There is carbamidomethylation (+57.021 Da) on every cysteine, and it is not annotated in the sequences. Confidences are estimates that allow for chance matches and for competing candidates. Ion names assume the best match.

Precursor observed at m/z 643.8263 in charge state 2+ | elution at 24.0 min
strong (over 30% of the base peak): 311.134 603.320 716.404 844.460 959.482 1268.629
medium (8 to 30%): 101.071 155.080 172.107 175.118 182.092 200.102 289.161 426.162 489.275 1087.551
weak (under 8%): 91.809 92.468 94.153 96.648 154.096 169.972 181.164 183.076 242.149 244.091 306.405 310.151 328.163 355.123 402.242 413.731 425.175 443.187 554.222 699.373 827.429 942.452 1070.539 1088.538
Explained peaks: 101.07 -> a1, 172.11 -> a2, 175.12 -> y1, 182.09 -> b2-H2O, 183.08 -> b2-NH3, 200.10 -> b2, 242.15 -> internal-QL, 244.09 -> internal-QD, 289.16 -> y2, 310.15 -> b3-H2O, 311.13 -> b3-NH3, 328.16 -> b3, 402.24 -> y3, 413.73 -> y7-H2O 2+, 425.18 -> b4-H2O, 426.16 -> b4-NH3, 443.19 -> b4, 489.28 -> y4, 554.22 -> b5-NH3, 603.32 -> y5, 699.37 -> y6-NH3, 716.40 -> y6, 827.43 -> y7-NH3, 844.46 -> y7, 942.45 -> y8-NH3, 959.48 -> y8, 1087.55 -> y9
Peptide: QAQDQLNSLNR
Match confidence: 99%
PTMs: none; Calculated mass: 1285.6375 Da; Precursor mass error: +0.4 ppm; From protein: B box-type domain-containing protein (GSPATT00001192001, A0CW23); Position in protein: 186-196; Taxon: Paramecium tetraurelia; Precursor neutral mass: 1285.638 Da; Stretches of unproven order: Q1-A2

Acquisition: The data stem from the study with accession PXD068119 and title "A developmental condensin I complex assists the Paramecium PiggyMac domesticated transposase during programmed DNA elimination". The sample was prepared from Paramecium tetraurelia. For digestion, trypsin was used. The experiment used timsTOF Pro 2 as its mass spectrometer.